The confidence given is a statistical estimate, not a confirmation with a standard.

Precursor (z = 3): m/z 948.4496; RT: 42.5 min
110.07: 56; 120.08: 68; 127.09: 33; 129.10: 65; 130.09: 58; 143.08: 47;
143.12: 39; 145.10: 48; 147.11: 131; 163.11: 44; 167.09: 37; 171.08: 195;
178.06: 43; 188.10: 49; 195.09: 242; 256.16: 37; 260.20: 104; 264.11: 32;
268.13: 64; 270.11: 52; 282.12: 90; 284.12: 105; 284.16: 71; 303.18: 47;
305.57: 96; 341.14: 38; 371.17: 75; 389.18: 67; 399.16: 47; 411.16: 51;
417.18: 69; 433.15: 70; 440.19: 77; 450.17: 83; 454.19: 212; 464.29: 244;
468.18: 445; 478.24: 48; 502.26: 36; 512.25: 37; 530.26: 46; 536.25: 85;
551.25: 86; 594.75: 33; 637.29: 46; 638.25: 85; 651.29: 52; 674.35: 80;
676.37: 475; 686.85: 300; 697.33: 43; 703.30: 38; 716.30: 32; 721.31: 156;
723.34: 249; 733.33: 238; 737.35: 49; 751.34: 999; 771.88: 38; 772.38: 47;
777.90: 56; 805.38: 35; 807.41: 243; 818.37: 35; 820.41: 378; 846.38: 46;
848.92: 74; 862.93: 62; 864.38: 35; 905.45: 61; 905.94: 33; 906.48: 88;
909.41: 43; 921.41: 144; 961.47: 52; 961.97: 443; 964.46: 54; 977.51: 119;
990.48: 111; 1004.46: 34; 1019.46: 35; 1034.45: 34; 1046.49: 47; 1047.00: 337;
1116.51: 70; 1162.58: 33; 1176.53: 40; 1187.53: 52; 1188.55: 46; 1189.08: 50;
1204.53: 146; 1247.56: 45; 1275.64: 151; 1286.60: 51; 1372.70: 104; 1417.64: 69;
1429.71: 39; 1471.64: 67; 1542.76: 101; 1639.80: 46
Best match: GHSGEP[Oxidation]GLP[Oxidation]GP[Oxidation]P[Oxidation]GPP[Oxidation]GPP[Oxidation]GQAVMPDGFIK - likely, 75%; or anything else - unlikely, 25%
Neutral mass: 2842.327 Da
Ions assigned:
y1 147.11
y2 260.20
y4 464.29
y6 676.37
y7 807.41
y8 906.48
y9 977.51
y12 1275.64
y13 1372.70
y13++ 686.85
y14 1429.71
y15 1542.76
y15++ 771.88
y16 1639.80
y16++ 820.41
y17++ 848.92
y18++ 905.45
y19++ 961.97
y20++ 990.48
y21++ 1047.00
b2 195.09
b3 282.12
b5 468.18
b7 638.25
b8 751.34
b9 864.38
b10 921.41
b11 1034.45
b13 1204.53
b14++ 651.29
b16 1471.64
y1-H2O 129.10
y1-NH3 130.09
b3-H2O 264.11
b5-H2O 450.17
b8-H2O 733.33
b9-H2O 846.38
a2 167.09
a5 440.19
a8 723.34
a13 1176.53
internal P[Oxidation]G-CO 143.08
internal P[Oxidation]G 171.08
internal P[Oxidation]GP 268.13
internal PDG 270.11
internal P[Oxidation]GP[Oxidation] 284.12
internal P[Oxidation]GL 284.16
internal GP[Oxidation]P[Oxidation]G 341.14
internal HSGE 411.16
internal PDGF 417.18
internal P[Oxidation]GP[Oxidation]P[Oxidation]G 454.19
internal PDGFI 530.26
internal P[Oxidation]GP[Oxidation]P[Oxidation]GP 551.25
imm(H) 110.07
imm(F) 120.08
y15++ isotope 772.38

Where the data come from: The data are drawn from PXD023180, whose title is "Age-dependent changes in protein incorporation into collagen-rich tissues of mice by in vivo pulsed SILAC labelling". Source organism: Mus musculus. Sample details: treatment: pulsed SILAC heavy lysine diet. The sample was digested using trypsin. Frag. method: HCD.